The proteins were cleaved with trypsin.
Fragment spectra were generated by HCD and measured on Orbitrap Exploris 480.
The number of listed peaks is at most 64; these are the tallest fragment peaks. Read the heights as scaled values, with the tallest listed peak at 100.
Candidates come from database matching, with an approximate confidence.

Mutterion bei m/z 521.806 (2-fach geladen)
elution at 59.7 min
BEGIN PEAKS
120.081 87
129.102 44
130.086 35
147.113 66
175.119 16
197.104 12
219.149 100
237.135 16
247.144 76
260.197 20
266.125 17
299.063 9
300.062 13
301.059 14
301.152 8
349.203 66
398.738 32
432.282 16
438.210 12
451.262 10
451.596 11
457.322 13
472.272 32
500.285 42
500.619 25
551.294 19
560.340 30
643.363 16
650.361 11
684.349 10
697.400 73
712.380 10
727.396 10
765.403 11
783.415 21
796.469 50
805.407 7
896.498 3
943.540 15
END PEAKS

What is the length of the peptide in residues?
9 residues in total.

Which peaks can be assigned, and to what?
120.081 Imm-F
129.102 y1-H2O
130.086 y1-NH3
147.113 y1
219.149 a2
237.135 int(VH)
247.144 b2
260.197 y2
266.125 int(HQ)
301.152 int(QTA)
349.203 y6^2
398.738 y7^2
432.282 y4
438.210 int(HQTA)
472.272 y8^2
560.340 y5
697.400 y6
712.380 b6
765.403 b7-H2O
783.415 b7
796.469 y7
896.498 b8
943.540 y8

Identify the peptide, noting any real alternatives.
VFVHQTAIK - firm, 99%

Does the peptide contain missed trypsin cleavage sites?
It has none.